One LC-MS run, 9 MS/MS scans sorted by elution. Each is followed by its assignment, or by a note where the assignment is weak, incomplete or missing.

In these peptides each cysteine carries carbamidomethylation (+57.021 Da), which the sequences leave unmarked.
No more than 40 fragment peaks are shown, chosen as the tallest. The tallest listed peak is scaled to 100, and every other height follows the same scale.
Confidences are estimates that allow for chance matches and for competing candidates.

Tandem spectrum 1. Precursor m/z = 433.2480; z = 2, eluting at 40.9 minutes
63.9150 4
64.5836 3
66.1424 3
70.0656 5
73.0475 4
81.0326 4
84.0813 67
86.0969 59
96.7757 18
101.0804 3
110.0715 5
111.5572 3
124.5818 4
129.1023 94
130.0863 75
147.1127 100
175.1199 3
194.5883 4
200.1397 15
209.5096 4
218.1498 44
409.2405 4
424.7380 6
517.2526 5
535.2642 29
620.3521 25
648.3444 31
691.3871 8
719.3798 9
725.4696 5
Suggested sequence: KRAEYAK 0.70
Peak annotations: 147.1127 y1 +K | 218.1498 y2 +A | 648.3444 b5 | 719.3798 b6 +A | 129.1023 y1-H2O | 130.0863 y1-NH3 | 200.1397 y2-H2O | 620.3521 a5 | 691.3871 a6 | 424.7380 prec-NH3++ | 84.0813 Imm-K-NH3

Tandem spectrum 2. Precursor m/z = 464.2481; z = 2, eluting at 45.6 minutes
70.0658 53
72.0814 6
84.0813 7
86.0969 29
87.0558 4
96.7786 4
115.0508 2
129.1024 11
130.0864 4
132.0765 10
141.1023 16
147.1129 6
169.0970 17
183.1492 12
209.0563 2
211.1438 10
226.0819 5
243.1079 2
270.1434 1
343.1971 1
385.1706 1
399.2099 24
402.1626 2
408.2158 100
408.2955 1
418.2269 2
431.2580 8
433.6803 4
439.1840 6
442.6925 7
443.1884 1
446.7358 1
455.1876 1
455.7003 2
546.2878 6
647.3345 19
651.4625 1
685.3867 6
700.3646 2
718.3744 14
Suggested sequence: NQPDNVIK 0.85
Peak annotations: 147.1129 y1 +K | 685.3867 y6 | 343.1971 y6++ | 243.1079 b2 +NQ | 455.1876 b4 +PD | 129.1024 y1-H2O | 130.0864 y1-NH3 | 226.0819 b2-NH3 | 87.0558 a1 | 70.0658 Imm-P | 72.0814 Imm-V | 84.0813 Imm-K-NH3 | 86.0969 Imm-L/I
Probable co-eluting peptide: LPATDGQVK (2+, m/z 464.76): 211.1438 b2 | 431.2580 y4 | 546.2878 y5 | 647.3345 y6 | 718.3744 y7

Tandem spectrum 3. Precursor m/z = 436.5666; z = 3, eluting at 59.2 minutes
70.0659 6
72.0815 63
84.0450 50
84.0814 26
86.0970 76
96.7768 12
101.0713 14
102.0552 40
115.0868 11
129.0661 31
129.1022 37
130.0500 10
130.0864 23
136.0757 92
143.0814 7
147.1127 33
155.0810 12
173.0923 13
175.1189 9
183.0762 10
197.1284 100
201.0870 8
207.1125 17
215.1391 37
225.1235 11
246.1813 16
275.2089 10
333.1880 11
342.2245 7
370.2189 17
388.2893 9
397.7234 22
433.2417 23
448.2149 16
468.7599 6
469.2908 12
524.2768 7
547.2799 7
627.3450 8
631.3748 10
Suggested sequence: EIEAAYNELKK 0.99
Peak annotations: 147.1127 y1 +K | 275.2089 y2 +K | 388.2893 y3 +L | 631.3748 y5 +NE | 397.7234 y6++ +Y | 433.2417 y7++ +A | 468.7599 y8++ +A | 129.1022 y1-H2O | 130.0864 y1-NH3 | 524.2768 y9-H2O++ | 225.1235 b2-H2O | 102.0552 a1 | 215.1391 a2 | 115.0868 AA-CO internal | 143.0814 AA internal | 173.0923 EA-CO internal | 183.0762 EA-H2O internal | 201.0870 EA internal | 84.0450 Imm-E-H2O | 84.0814 Imm-K-NH3 | 86.0970 Imm-L/I | 136.0757 Imm-Y

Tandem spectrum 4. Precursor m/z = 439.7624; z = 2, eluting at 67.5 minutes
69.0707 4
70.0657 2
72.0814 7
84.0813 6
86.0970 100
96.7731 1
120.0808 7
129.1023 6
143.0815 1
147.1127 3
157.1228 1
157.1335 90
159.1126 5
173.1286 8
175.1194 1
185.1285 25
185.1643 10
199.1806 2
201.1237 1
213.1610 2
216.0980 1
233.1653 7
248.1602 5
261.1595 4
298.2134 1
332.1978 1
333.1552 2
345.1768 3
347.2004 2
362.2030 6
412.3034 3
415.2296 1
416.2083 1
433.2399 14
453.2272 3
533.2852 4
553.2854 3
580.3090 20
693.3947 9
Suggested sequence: AIIFANTK isolated at M+1 0.90
Peak annotations: 147.1127 y1 +K | 248.1602 y2 +T | 362.2030 y3 +N | 433.2399 y4 +A | 580.3090 y5 +F | 693.3947 y6 +I | 347.2004 y6++ | 185.1285 b2 +AI | 298.2134 b3 +I | 129.1023 y1-H2O | 345.1768 y3-NH3 | 415.2296 y4-H2O | 157.1335 a2 | 216.0980 NT internal | 233.1653 IF-CO internal | 261.1595 IF internal | 332.1978 IFA internal | 333.1552 FAN internal | 84.0813 Imm-K-NH3 | 86.0970 Imm-L/I | 120.0808 Imm-F

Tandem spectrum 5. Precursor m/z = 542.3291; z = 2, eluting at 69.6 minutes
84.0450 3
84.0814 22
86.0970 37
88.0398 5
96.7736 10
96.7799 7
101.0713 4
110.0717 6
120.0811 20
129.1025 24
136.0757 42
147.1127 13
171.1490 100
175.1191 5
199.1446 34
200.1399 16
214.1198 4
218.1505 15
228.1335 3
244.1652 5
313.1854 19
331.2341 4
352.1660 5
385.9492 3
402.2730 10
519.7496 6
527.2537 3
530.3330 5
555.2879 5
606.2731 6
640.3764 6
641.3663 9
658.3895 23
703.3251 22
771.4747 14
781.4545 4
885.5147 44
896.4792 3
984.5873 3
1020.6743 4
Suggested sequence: VVNLQQAIAK 0.99
Peak annotations: 147.1127 y1 +K | 218.1505 y2 +A | 331.2341 y3 +I | 402.2730 y4 +A | 530.3330 y5 +Q | 658.3895 y6 +Q | 771.4747 y7 +L | 885.5147 y8 +N | 984.5873 y9 +V | 199.1446 b2 +VV | 313.1854 b3 +N | 129.1025 y1-H2O | 200.1399 y2-H2O | 641.3663 y6-NH3 | 171.1490 a2 | 214.1198 VN internal | 228.1335 NL internal | 84.0450 Imm-Q-NH3 | 84.0814 Imm-K-NH3 | 86.0970 Imm-L/I | 101.0713 Imm-Q

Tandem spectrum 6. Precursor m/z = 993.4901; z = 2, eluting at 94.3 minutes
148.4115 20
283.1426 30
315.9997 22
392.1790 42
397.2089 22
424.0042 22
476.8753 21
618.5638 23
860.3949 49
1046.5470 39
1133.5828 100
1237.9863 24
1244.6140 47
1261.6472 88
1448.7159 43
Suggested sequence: LDYFSVQSGSNDIATAAVK 0.60
Peak annotations: 1046.5470 y11 | 1133.5828 y12 +S | 1261.6472 y13 +Q | 392.1790 b3 +LDY | 1244.6140 y13-NH3

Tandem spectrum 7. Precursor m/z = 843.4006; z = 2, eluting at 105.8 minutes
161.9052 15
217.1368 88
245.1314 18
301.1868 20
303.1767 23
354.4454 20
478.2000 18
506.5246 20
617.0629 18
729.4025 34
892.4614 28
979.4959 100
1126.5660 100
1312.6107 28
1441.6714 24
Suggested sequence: MLEDAFSYANQLGAR 0.99
Peak annotations: 303.1767 y3 +GAR | 729.4025 y7 | 892.4614 y8 +Y | 979.4959 y9 +S | 1126.5660 y10 +F | 1441.6714 y13 +EDA | 245.1314 b2 +ML | 217.1368 a2

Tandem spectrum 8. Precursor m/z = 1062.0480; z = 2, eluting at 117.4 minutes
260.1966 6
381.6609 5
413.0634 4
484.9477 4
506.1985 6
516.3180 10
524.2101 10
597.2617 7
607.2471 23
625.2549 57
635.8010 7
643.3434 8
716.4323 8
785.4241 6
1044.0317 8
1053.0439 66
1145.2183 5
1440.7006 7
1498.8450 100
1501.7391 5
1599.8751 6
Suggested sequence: EEQHTPVSDISALTVGQALK 0.90
Peak annotations: 260.1966 y2 +LK | 516.3180 y5 +GQA | 716.4323 y7 +TV | 1498.8450 y15 | 1599.8751 y16 +T | 524.2101 b4 | 625.2549 b5 +T | 643.3434 y13-NH3++ | 506.1985 b4-H2O | 607.2471 b5-H2O | 597.2617 a5 | 1053.0439 prec-H2O++

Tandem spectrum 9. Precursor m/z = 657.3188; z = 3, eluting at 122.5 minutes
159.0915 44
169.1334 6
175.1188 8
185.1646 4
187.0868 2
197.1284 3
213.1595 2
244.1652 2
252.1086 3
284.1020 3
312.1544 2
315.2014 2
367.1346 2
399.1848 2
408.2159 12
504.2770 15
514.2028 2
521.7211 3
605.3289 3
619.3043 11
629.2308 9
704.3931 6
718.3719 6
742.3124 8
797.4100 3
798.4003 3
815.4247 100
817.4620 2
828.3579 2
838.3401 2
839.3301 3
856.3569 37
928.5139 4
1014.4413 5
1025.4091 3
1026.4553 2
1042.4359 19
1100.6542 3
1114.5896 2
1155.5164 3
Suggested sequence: HNDFDLNWIPVDSIER 0.99
Peak annotations: 175.1188 y1 +R | 504.2770 y4 +SIE | 619.3043 y5 +D | 718.3719 y6 +V | 815.4247 y7 +P | 408.2159 y7++ | 928.5139 y8 +I | 1114.5896 y9 +W | 252.1086 b2 +HN | 367.1346 b3 +D | 514.2028 b4 +F | 629.2308 b5 +D | 742.3124 b6 +L | 856.3569 b7 +N | 1042.4359 b8 +W | 521.7211 b8++ | 1155.5164 b9 +I | 797.4100 y7-H2O | 798.4003 y7-NH3 | 838.3401 b7-H2O | 839.3301 b7-NH3 | 1025.4091 b8-NH3 | 828.3579 a7 | 1014.4413 a8 | 169.1334 PV-CO internal | 197.1284 PV internal | 312.1544 PVD internal | 399.1848 PVDS internal | 159.0915 Imm-W

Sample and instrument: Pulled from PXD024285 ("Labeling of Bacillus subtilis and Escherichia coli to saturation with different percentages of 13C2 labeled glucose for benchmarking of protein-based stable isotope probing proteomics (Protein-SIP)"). Species listed for the study: Escherichia coli and Bacillus subtilis subsp. subtilis 6051-HGW. Benchmark for protein-based stable isotope probing: Escherichia coli and Bacillus subtilis pure cultures were grown to saturation labeling with glucose in which 0 to 10% was replaced by single-carbon labeled 13C2 glucose (eight levels, triplicate cultures). Proteomes were measured to test algorithms estimating 13C content of peptides. The digestion used trypsin. Instrument = Q Exactive Plus; fragmentation = HCD.